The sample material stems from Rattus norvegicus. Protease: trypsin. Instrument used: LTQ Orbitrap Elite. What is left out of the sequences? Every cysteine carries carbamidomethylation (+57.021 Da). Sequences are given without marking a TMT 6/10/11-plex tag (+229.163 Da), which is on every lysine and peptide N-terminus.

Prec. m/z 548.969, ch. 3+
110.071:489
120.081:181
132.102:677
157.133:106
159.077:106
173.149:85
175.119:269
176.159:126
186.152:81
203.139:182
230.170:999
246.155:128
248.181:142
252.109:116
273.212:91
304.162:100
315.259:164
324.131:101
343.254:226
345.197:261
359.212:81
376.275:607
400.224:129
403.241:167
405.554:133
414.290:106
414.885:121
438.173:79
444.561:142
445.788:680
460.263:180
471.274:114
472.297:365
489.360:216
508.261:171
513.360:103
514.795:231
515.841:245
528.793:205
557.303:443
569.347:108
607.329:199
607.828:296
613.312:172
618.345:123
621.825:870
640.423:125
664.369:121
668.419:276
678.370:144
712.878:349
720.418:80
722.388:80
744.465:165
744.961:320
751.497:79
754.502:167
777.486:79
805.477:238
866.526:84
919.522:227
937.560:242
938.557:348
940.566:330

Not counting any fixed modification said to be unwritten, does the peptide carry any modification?
No, there is none to report.

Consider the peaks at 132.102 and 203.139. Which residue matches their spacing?
Measured gap 71.037 versus residue mass 71.037: a match to alanine (A).

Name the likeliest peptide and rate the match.
LEPVHNHGELSAI
Assignment confidence: firm

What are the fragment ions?
110.071 (imm(H)), 132.102 (y1), 203.139 (y2), 230.170 (intact tag), 315.259 (a1), 324.131 (int. HGE), 343.254 (b1), 403.241 (b5 2+), 438.173 (int. NHGE), 460.263 (b6 2+), 472.297 (b2), 528.793 (b7 2+), 557.303 (b8 2+), 569.347 (b3), 613.312 (b9-NH3 2+), 621.825 (b9 2+), 640.423 (a4), 668.419 (b4), 678.370 (b10 2+), 712.878 (b11-H2O 2+), 777.486 (a5), 805.477 (b5), 919.522 (b6)

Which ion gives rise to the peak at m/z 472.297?
What appears at m/z 472.297 is b2, namely the first 2 residues (LE), charge 1+.

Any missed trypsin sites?
It has none.

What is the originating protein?
ATP-dependent 6-phosphofructokinase, platelet type (Pfkp, P47860), residues 776 to 788.

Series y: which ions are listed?
y1 and y2.